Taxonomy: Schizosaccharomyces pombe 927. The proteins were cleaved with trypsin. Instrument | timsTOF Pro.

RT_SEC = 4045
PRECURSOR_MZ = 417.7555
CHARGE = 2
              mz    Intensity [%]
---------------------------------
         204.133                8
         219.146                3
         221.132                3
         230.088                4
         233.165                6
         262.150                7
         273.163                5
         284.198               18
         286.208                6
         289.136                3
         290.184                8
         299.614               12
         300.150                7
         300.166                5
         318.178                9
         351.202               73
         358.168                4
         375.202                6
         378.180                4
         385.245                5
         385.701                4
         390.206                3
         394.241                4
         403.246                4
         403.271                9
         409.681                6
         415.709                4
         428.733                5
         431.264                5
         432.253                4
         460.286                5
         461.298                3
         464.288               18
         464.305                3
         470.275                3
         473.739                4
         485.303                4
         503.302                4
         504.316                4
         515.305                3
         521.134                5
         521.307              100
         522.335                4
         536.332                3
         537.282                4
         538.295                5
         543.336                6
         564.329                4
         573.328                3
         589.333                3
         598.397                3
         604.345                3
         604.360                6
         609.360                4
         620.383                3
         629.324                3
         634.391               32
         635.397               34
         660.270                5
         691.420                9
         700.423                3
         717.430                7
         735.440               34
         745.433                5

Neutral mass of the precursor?
Neutral mass: 833.496 Da; formula: (m/z − 1.00728) × 2.

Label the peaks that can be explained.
{"y2": 204.133, "internal-IGL": 284.198, "a3": 286.208, "internal-GLF": 318.178, "y3": 351.202, "internal-GLFG": 375.202, "internal-TIGL": 385.245, "internal-IGLF": 431.264, "y4": 464.288, "y5": 521.307, "y6": 634.391, "y7-H2O": 717.430, "y7": 735.440}

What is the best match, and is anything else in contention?
VTIGLFGK, probability 99%